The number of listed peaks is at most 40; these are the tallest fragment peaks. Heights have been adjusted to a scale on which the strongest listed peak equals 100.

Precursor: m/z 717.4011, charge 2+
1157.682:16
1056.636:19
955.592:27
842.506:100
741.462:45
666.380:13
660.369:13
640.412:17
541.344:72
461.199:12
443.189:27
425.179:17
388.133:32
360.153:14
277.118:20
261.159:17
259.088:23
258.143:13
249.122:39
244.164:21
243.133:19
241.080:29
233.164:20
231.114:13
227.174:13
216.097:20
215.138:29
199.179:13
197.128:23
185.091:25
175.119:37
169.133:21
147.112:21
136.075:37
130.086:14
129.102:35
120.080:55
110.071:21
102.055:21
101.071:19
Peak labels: 175.119 [y1 +R], 541.344 [y5], 640.412 [y6 +V], 741.462 [y7 +T], 842.506 [y8 +T], 955.592 [y9 +L], 1056.636 [y10 +T], 1157.682 [y11 +T], 277.118 [b2 +EF], 360.153 [b3-18], 461.199 [b4-18], 102.055 [a1], 249.122 [a2], 169.133 [internal VP-28], 197.128 [internal VP], 215.138 [internal TL], 120.080 [Imm-F]
Interpretation: EFTTLTTVPGVIR 0.99
Calculated monoisotopic mass: 1432.7926 Da | Precursor error: -3.4 ppm | Protein match: Developmentally-regulated GTP-binding protein 1 (DRG1, Q9Y295) | Order not fixed by the main ion series: E1-F2, P9-I12

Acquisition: Sample: Homo sapiens. Sample details: run type: fraction series; strain: HCCLM3; material: cells; health: hepatocellular carcinoma; method: Q Exactive, data-dependent LC-MS/MS. Peptide fragmentation: HCD.